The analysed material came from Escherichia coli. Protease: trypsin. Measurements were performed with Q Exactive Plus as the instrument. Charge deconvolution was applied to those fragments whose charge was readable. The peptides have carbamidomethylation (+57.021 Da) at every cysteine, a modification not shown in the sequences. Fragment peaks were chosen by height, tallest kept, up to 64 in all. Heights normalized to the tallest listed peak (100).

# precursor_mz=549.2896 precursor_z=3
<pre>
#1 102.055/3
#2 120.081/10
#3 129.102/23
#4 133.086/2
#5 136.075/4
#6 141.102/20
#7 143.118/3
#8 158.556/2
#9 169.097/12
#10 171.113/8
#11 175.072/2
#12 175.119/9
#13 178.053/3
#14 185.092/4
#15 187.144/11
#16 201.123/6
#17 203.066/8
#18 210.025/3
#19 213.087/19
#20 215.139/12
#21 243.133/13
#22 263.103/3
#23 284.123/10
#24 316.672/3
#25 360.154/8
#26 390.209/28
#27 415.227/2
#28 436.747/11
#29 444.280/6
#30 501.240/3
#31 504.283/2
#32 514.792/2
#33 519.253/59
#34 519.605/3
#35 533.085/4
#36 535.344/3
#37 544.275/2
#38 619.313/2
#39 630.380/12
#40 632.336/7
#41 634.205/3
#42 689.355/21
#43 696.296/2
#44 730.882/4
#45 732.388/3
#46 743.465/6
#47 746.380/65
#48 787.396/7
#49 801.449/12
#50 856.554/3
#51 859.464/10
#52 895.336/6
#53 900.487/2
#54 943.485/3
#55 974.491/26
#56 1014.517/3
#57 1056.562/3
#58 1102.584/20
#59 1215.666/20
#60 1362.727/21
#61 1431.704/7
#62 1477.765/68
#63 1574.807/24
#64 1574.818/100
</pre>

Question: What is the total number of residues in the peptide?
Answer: The peptide has 15 residues.

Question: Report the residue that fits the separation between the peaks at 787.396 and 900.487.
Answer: The gap comes to 113.091. The residue that fits is leucine or isoleucine (L/I), residue mass 113.084.

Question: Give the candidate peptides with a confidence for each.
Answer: APDFLKDIGGLETNR (0.99)

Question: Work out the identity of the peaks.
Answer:
* 175.119 = y1+
* 390.209 = y3+
* 519.253 = y4+
* 632.336 = y5+
* 316.672 = y5++
* 689.355 = y6+
* 746.380 = y7+
* 859.464 = y8+
* 974.491 = y9+
* 1102.584 = y10+
* 1215.666 = y11+
* 1362.727 = y12+
* 1477.765 = y13+
* 1574.818 = y14+
* 169.097 = b2+
* 284.123 = b3+
* 544.275 = b5+
* 787.396 = b7+
* 900.487 = b8+
* 1014.517 = b10+
* 501.240 = y4-H2O+
* 141.102 = a2+
* 143.118 = internal IG-CO
* 171.113 = internal IG
* 185.092 = internal PD-CO
* 213.087 = internal PD
* 215.139 = internal LE-CO
* 243.133 = internal LE
* 263.103 = internal DF
* 360.154 = internal PDF
* 504.283 = internal DFLK
* 102.055 = immonium E
* 120.081 = immonium F

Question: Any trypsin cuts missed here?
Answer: Number missed: 1, directly after K6.

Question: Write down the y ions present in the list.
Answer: y1, y3, y4, y5, y6, y7, y8, y9, y10, y11, y12, y13 and y14.